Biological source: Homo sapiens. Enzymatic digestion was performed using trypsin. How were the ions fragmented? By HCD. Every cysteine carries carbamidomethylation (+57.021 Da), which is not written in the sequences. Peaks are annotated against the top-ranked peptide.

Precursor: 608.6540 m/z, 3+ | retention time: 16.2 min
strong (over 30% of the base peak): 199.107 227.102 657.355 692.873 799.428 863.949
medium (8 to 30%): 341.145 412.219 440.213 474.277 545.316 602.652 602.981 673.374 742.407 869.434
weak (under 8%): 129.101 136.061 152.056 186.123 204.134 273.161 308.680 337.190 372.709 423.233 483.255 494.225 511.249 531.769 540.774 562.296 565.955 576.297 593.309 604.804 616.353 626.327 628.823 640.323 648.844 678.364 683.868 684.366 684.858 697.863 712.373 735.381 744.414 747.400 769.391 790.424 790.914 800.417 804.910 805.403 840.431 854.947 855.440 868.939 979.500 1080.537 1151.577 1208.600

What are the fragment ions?
204.134 -> y2; 474.277 -> y5; 545.316 -> y6; 273.161 -> y6²⁺; 616.353 -> y7; 308.680 -> y7²⁺; 673.374 -> y8; 337.190 -> y8²⁺; 744.414 -> y9; 372.709 -> y9²⁺; 423.233 -> y10²⁺; 657.355 -> y15²⁺; 692.873 -> y16²⁺; 742.407 -> y17²⁺; 799.428 -> y18²⁺; 863.949 -> y19²⁺; 227.102 -> b2; 341.145 -> b3; 440.213 -> b4; 511.249 -> b5; 979.500 -> b10; 1080.537 -> b11; 540.774 -> b11²⁺; 1151.577 -> b12; 576.297 -> b12²⁺; 1208.600 -> b13; 604.804 -> b13²⁺; 640.323 -> b14²⁺; 129.101 -> y1-H2O; 186.123 -> y2-H2O; 648.844 -> y15-NH3²⁺; 683.868 -> y16-H2O²⁺; 684.366 -> y16-NH3²⁺; 790.424 -> y18-H2O²⁺; 790.914 -> y18-NH3²⁺; 854.947 -> y19-H2O²⁺; 855.440 -> y19-NH3²⁺; 494.225 -> b5-NH3; 531.769 -> b11-H2O²⁺; 199.107 -> a2; 412.219 -> a4; 483.255 -> a5; 602.652 -> p-H2O³⁺; 602.981 -> p-NH3³⁺

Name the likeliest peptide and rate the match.
PENVAPRSGATAGAAGGRGK
How sure: very strong

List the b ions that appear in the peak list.
b2, b3, b4, b5, b10, b11, b12, b13 and b14.

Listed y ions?
y2, y5, y6, y7, y8, y9, y10, y15, y16, y17, y18 and y19.

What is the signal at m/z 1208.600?
Assignment for m/z 1208.600: b13, i.e. the first 13 residues (PENVAPRSGATAG), charge 1+.